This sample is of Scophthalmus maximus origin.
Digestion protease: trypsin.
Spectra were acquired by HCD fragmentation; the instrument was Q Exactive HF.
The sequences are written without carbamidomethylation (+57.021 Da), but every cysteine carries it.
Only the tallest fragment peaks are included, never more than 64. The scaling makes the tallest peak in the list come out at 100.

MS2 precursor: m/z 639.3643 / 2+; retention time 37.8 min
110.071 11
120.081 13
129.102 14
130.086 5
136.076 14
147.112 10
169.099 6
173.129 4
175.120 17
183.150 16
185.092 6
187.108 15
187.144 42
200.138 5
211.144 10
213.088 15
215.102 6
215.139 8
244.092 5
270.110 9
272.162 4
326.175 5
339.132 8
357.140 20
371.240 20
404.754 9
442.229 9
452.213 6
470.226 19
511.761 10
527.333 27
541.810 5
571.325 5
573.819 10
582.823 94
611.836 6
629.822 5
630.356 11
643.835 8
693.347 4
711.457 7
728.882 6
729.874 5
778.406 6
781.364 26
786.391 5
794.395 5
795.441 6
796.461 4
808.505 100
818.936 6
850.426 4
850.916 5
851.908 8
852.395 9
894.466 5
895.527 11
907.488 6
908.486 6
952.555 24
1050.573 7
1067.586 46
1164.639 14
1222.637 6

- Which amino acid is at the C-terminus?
  Arginine, R.

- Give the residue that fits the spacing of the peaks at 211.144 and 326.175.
  The gap amounts to 115.031; the matching residue is aspartate (D) at residue mass 115.027.

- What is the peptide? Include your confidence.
  LPDGSPAIGVPVR 0.99

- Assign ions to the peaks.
  808.505 is y8, 582.823 is y12(2+), 1067.586 is y11, 527.333 is y5, 952.555 is y10, 371.240 is y3, 357.140 is int(PDGS), 470.226 is b5, 175.120 is y1, 183.150 is a2, 213.088 is int(PD), 1164.639 is y12, 895.527 is y9, 630.356 is precursor-18(2+), 211.144 is b2, 573.819 is y12-18(2+), 270.110 is int(PDG), 404.754 is y8(2+), 442.229 is a5, 1050.573 is y11-17, 711.457 is y7, 908.486 is b10 13C, 185.092 is int(SP), 452.213 is b5-18, 907.488 is b10, 169.099 is int(PA), 326.175 is b3